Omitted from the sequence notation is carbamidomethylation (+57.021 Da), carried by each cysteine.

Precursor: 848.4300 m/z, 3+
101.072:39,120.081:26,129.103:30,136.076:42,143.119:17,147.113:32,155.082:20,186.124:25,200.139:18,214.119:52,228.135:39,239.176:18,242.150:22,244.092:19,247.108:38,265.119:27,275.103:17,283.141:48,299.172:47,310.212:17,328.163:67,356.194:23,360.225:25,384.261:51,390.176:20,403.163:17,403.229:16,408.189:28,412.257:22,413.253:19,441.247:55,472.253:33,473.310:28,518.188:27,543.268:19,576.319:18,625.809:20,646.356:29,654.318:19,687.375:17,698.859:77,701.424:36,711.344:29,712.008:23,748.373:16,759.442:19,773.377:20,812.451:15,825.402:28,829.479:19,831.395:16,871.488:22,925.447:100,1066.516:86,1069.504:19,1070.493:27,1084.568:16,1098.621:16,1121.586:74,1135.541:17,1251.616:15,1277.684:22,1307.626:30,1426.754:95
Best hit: GLAGLPGQPGPPGHPGPPGEPGTDGAAGK - 90%
PTMs: none | Monoisotopic mass: 2542.2564 Da | Share of listed intensity explained: 33% | Protein: Collagen alpha-1(XVI) chain (COL16A1, Q07092) | Position in protein: 1323-1351 | Organism: Homo sapiens | Measured neutral mass: 2542.268 Da
Explained peaks: imm Q (101.072); y1-H2O (129.103); a2 (143.119); y1 (147.113); y2-H2O (186.124); b3 (242.150); internal-DGA (244.092); internal-PGQ (283.141); b4 (299.172); a5 (384.261); y5 (403.229); b5 (412.257); internal-PGPPGH (543.268); y15²⁺ (654.318); y9 (773.377); y21²⁺ (925.447); y24²⁺ (1066.516); y13-H2O (1135.541); y15 (1307.626)

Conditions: Derived from Homo sapiens. The method of fragmentation was HCD.